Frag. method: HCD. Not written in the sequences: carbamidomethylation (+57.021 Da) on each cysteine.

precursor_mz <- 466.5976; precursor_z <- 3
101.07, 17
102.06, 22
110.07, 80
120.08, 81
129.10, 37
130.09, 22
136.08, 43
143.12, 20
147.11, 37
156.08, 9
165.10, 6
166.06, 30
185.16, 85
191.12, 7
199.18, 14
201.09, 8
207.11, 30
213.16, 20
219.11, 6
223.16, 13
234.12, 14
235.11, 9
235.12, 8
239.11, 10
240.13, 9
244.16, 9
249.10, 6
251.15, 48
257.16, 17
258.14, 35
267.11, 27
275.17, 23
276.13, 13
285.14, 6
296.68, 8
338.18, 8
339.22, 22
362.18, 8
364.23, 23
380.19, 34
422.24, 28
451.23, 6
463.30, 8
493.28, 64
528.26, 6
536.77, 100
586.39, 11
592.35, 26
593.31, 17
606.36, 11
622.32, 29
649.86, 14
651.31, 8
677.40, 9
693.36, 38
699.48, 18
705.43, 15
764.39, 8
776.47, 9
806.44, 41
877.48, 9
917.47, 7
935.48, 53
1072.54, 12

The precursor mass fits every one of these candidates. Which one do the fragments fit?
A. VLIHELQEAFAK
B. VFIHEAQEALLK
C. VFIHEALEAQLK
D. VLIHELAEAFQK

Selected: D, VLIHELAEAFQK.

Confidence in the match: near certain
Fragment ions: y(1)+ at 147.11, y(2)+ at 275.17, y(3)+ at 422.24, y(4)+ at 493.28, y(5)+ at 622.32, y(6)+ at 693.36, y(7)+ at 806.44, y(8)+ at 935.48, y(9)+ at 1072.54, y(9)++ at 536.77, y(10)++ at 593.31, y(11)++ at 649.86, b(2)+ at 213.16, b(4)+ at 463.30, b(5)+ at 592.35, b(5)++ at 296.68, b(6)+ at 705.43, b(7)+ at 776.47, y(1)-H2O+ at 129.10, y(1)-NH3+ at 130.09, y(2)-H2O+ at 257.16, y(2)-NH3+ at 258.14, y(8)-H2O+ at 917.47, y(9)-NH3++ at 528.26, a(2)+ at 185.16, internal AF-CO at 191.12, internal AE at 201.09, internal AF at 219.11, internal IH-CO at 223.16, internal HE-CO at 239.11, internal HE-H2O at 249.10, internal IH at 251.15, internal HE at 267.11, internal FQ at 276.13, internal IHE-H2O at 362.18, internal LIH at 364.23, internal IHE at 380.19, internal HELA at 451.23, imm(Q) at 101.07, imm(E) at 102.06, imm(H) at 110.07, imm(F) at 120.08